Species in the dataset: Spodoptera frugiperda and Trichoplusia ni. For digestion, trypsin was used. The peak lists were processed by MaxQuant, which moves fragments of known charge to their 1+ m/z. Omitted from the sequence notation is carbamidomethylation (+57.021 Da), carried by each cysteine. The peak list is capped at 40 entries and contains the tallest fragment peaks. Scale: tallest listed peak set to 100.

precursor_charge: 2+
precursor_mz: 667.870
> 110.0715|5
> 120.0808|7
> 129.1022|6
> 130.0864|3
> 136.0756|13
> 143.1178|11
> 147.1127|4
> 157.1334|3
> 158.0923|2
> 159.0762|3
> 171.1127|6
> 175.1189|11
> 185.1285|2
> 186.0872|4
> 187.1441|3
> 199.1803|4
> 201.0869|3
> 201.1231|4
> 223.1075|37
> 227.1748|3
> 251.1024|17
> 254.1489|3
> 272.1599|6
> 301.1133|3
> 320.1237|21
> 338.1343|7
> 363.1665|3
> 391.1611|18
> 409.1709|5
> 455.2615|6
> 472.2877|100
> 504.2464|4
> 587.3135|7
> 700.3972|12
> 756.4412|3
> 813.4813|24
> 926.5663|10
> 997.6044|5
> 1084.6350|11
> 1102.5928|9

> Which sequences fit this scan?
SYSAILLDPSLR
Estimated probability: 0.99

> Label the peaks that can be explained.
y1 +R at 175.1189, y4 +PSL at 472.2877, y5 +D at 587.3135, y6 +L at 700.3972, y7 +L at 813.4813, y8 +I at 926.5663, y9 +A at 997.6044, y10 +S at 1084.6350, b2 +SY at 251.1024, b3 +S at 338.1343, b4 +A at 409.1709, y1-NH3 at 158.0923, y4-NH3 at 455.2615, b3-H2O at 320.1237, b4-H2O at 391.1611, b5-H2O at 504.2464, a2 at 223.1075, AI-CO internal at 157.1334, SA internal at 159.0762, AI internal at 185.1285, IL-CO internal at 199.1803, SL internal at 201.1231, IL internal at 227.1748, SAI-H2O internal at 254.1489, SAI internal at 272.1599, immonium Y at 136.0756

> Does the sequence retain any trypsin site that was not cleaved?
None were missed.

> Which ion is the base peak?
m/z 472.2877 represents y4, namely the last 4 residues (PSLR), charge 1+.

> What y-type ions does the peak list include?
y1, y4, y5, y6, y7, y8, y9 and y10.

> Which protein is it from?
[histone H3]-trimethyl-L-lysine(9) demethylase (LOC118278460, A0A9R0E613, Spodoptera frugiperda), residues 739 to 750 (other genes whose proteins hold it: 1).